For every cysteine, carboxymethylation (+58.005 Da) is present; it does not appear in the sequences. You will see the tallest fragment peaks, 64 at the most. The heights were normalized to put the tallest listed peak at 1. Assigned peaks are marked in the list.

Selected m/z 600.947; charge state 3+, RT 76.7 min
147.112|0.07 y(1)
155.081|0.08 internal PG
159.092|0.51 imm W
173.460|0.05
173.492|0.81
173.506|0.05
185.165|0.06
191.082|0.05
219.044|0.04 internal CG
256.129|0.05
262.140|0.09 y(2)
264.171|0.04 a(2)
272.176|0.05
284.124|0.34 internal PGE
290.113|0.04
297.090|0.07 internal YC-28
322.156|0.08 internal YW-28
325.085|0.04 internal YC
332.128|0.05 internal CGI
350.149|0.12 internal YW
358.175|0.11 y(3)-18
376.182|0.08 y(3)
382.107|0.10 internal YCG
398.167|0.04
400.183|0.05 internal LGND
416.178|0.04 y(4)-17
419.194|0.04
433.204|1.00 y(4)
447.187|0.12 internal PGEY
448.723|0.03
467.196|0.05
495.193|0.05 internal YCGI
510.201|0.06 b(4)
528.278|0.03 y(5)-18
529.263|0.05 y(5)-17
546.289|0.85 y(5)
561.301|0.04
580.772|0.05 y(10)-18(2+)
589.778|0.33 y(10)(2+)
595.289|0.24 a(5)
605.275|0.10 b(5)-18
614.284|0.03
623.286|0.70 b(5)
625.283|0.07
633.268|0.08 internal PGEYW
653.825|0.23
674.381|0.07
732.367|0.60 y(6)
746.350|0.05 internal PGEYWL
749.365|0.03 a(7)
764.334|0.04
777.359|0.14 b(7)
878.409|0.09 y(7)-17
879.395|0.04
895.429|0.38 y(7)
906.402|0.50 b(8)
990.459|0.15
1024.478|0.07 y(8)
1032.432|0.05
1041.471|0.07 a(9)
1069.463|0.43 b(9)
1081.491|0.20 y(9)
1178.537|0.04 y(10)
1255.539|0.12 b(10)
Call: KYCGIPGEYWLGNDK
Match confidence: 0.99
Lower-ranked matches: n/a
Mods: only the fixed ones; Matched intensity: 80%; Precursor neutral mass: 1799.819 Da; Order not fixed by the main ion series: K1-G4

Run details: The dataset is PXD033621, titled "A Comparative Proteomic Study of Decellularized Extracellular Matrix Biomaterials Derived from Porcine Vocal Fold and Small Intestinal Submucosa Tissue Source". This sample is of Sus scrofa origin. Experimental condition: material: vocal fold; treatment: decellularized. The protease here was trypsin. MS used: Orbitrap Fusion.